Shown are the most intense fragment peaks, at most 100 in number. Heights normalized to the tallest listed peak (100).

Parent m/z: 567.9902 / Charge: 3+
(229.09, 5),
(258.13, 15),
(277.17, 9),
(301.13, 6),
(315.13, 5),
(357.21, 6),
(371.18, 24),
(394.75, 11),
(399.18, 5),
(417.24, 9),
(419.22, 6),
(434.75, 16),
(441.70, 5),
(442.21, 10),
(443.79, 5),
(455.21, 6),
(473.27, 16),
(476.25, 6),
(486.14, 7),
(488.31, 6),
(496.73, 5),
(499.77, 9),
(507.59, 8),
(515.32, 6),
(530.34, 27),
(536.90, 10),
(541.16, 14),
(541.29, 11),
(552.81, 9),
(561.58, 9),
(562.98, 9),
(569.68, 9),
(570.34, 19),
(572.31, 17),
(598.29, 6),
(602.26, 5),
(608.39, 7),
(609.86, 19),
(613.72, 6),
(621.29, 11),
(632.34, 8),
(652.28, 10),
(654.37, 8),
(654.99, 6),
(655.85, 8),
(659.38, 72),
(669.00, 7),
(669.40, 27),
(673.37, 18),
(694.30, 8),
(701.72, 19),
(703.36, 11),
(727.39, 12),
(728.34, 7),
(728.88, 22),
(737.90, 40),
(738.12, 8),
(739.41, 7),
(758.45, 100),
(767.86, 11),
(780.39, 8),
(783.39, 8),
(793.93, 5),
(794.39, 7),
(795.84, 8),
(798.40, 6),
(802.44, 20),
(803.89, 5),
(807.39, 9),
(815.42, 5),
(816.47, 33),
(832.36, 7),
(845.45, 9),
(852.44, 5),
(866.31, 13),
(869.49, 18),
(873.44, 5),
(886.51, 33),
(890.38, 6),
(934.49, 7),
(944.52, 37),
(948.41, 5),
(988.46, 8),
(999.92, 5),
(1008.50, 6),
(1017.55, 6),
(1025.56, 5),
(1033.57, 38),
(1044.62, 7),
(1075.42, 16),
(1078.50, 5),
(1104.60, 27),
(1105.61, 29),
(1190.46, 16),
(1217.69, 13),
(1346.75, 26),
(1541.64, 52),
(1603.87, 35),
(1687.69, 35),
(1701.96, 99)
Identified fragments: y4 = 530.34, y5 = 659.38, y6 = 758.45, y7 = 886.51, y8 = 1033.57, y9 = 1104.60, y9++ = 552.81, y10 = 1217.69, y11++ = 673.37, y12++ = 737.90, b3 = 357.21, b6 = 669.40, b7 = 816.47, b8 = 944.52, y7-NH3 = 869.49, y7-H2O++ = 434.75, b9-H2O = 1025.56, p = 1701.96
First choice: VKEQLAFQVEQVKR
Assignment confidence: near certain, 99%
Chemical formula: C76H128N22O22; Calculated monoisotopic mass: 1700.9574 Da; Precursor error: -5.0 ppm; Matched intensity: 42%; Protein match: Huntingtin-interacting protein 1-related protein (HIP1R, O75146); Location: 488-501; Taxon: Homo sapiens; Neutral mass: 1700.949 Da

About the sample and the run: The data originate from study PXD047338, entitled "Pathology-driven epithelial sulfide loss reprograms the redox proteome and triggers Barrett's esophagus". Species: Homo sapiens. Digestion protease: trypsin. The spectra were recorded on timsTOF Pro 2.